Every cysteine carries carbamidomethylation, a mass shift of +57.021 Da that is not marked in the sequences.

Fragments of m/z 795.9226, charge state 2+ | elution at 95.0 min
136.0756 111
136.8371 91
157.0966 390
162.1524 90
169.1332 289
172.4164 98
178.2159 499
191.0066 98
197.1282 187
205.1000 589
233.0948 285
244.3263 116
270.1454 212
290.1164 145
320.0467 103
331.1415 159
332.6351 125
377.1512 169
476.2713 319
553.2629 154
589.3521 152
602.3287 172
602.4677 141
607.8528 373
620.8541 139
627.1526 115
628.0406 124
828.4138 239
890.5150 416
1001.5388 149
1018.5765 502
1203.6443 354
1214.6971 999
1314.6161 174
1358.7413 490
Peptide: TMGSPVQSTLISELK (99%)
Modified residues: none | Elemental formula: C68H119N17O24S | Calculated mass: 1589.8335 Da | Precursor mass error: -1.8 ppm | Explained intensity: 58% | Bonds covered: 7 of 14 | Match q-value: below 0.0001 | Source protein: Cadherin-related family member 1 (CDHR1, Q96JP9) | Protein positions: 831-845 | Organism: Homo sapiens | Observed mass: 1589.831 Da
What each peak is:
y4: 476.2713
y5: 589.3521
y8: 890.5150
y9: 1018.5765
y11: 1214.6971
y11 2+: 607.8528
y13: 1358.7413
b2: 233.0948
b3: 290.1164
b4: 377.1512
b13-NH3: 1314.6161
a2: 205.1000
internal PV-CO: 169.1332
internal PV: 197.1282

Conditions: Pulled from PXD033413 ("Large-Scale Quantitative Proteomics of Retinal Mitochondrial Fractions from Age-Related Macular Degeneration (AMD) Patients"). Organism of origin: Homo sapiens. Sample details: material: retinal pigment epithelium, organelle-enriched fraction; clinical group: early AMD (Minnesota Grading System stage 2). Digestion: trypsin. Acquisition was done on Orbitrap Fusion Lumos.